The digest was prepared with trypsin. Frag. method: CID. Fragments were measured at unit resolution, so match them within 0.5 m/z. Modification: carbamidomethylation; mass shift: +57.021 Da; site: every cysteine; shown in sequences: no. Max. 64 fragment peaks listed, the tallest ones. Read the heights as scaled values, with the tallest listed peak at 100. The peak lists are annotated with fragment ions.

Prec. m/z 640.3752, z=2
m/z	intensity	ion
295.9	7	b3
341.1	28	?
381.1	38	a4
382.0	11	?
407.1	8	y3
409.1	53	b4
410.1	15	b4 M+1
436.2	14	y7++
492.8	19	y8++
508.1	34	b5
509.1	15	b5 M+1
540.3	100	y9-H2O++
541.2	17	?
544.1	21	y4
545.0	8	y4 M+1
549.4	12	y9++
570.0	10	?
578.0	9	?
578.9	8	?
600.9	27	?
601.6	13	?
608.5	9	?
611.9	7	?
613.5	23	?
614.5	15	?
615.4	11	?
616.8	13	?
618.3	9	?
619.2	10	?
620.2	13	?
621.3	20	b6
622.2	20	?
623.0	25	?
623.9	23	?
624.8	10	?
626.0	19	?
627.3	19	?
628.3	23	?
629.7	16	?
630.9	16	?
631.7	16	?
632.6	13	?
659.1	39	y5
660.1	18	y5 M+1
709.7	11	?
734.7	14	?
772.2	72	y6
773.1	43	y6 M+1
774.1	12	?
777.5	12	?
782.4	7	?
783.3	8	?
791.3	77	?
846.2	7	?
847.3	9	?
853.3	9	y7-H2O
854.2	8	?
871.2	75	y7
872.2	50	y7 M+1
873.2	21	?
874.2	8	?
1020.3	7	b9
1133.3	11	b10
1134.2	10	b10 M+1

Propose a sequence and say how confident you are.
(pyro)-QALIVLDHFLK
Confidence: secure

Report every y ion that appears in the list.
y3, y4, y5, y6, y7, y8 and y9.

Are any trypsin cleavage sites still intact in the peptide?
No missed cleavages.